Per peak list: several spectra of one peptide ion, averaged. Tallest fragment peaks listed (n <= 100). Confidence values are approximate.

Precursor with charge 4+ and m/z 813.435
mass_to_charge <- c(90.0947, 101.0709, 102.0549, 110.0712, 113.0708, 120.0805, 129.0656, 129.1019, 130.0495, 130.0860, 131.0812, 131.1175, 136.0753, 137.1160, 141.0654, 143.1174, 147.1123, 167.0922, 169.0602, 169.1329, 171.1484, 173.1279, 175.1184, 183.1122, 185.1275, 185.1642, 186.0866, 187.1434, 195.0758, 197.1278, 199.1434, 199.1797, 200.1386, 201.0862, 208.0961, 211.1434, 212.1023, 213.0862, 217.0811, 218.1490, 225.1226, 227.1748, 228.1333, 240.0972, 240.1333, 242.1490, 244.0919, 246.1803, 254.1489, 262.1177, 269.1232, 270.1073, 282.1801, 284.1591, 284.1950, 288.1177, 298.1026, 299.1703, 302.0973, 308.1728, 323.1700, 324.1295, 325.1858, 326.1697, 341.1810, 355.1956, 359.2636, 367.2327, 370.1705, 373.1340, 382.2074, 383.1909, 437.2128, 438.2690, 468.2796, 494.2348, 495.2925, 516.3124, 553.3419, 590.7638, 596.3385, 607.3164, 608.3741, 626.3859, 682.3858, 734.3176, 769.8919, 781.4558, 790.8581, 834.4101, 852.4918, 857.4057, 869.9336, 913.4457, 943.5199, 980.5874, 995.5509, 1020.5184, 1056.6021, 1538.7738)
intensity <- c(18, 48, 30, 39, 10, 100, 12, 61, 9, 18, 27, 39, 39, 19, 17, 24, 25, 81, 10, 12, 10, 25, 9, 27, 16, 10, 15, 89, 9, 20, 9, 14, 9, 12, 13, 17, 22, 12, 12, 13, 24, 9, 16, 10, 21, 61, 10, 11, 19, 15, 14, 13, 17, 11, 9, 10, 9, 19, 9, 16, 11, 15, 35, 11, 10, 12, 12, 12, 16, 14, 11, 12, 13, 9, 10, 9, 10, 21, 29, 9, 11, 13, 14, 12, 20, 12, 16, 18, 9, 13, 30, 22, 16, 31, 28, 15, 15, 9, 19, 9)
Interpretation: LQTLGLTQGTVVTISAEGEDEQKAVEH[Carbamidomethyl]LVK (confidence 0.98)
PTMs: carbamidomethylation on H27; Elemental formula: C140H236N38O50; Calculated monoisotopic mass: 3249.7093 Da; Protein match: Phosphocarrier protein HPr (ptsH, P0AA04); Protein positions: 50-79; Species: Escherichia coli
Ion assignments: Q immonium 101.0709; E immonium 102.0549; H immonium 110.0712; y1-H2O 129.1019; y1-NH3 130.0860; y1 147.1123; b2-NH3 225.1226; y5³⁺ 228.1333; b2 242.1490; y2 246.1803; SAE-H2O internal 270.1073; LGL internal 284.1950; SAE internal 288.1177; GED internal 302.0973; b3-H2O 325.1858; b3-NH3 326.1697; y3 359.2636; DEQ internal 373.1340; EH[Carbamidomethyl]L internal 437.2128; b4-H2O 438.2690; AVEH[Carbamidomethyl] internal 494.2348; b5-H2O 495.2925; y4 553.3419; b6-H2O 608.3741; b6 626.3859; y5 682.3858; y13²⁺ 769.8919; y6 781.4558; y14²⁺ 834.4101; y7 852.4918; y15²⁺ 869.9336; y16²⁺ 913.4457; y8 980.5874; b10-H2O 995.5509; y18²⁺ 1020.5184; y13 1538.7738

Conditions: The sample is from Escherichia coli. Fragmentation was carried out by HCD.